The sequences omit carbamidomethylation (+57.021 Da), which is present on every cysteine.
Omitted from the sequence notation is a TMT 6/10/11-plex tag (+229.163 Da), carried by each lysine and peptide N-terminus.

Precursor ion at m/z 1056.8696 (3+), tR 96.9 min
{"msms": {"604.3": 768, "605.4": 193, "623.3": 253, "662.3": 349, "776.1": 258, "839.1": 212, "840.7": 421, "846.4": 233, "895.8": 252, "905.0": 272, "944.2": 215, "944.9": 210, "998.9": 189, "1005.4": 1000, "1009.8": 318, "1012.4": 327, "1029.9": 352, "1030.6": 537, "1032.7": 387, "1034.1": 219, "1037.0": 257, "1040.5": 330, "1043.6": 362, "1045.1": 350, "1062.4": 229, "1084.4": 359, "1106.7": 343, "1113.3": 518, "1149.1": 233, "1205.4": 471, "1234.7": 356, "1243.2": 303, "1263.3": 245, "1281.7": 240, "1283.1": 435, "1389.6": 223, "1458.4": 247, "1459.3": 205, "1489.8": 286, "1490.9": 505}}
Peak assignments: 604.3 is y3 +PMK, 1012.4 is y7, 1281.7 is y10 +PAT, 776.1 is y12++ +RI, 840.7 is y13++ +E, 905.0 is y14++ +E, 1005.4 is y16++ +AE, 662.3 is b4, 1283.1 is b21++, 846.4 is b6-H3PO4, 839.1 is b13-H3PO4++, 1029.9 is b17-H3PO4++, 895.8 is b14-H3PO4++ or y14-H2O++, 944.2 is b6 or b14++, 1062.4 is b8-H3PO4 or y17++, 1113.3 is y18++ or y8, 605.4 is y3 isotope
Matches:
- GFIDS(ph)DTDAEEERIPATPVVIPMK (likely)
- GFIDSDT(ph)DAEEERIPATPVVIPMK (long shot)
- GFIDSDTDAEEERIPAT(ph)PVVIPMK (long shot)
Taxon: Homo sapiens
Measured neutral mass: 3167.587 Da

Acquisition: Source organism: Homo sapiens. The study examines how short (3 h) amino acid withdrawal remodels the phosphoproteome of cytosolic and nuclear fractions of HEK293T cells. Fractionated samples from fed and starved cells were combined by TMT labelling, enriched for phosphopeptides and split into high-pH fractions. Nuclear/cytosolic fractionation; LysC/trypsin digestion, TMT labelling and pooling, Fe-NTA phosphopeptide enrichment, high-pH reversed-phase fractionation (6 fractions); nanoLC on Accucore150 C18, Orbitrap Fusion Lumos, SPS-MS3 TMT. Experimental condition: strain: HEK293T; material: cells; extract: phosphopeptide enrichment (Fe-NTA); fraction: 6. Enzymatic digestion was performed using trypsin. Precursors were fragmented using CID; instrument: Orbitrap Fusion Lumos. MS2 resolution: low (0.5 m/z tolerance).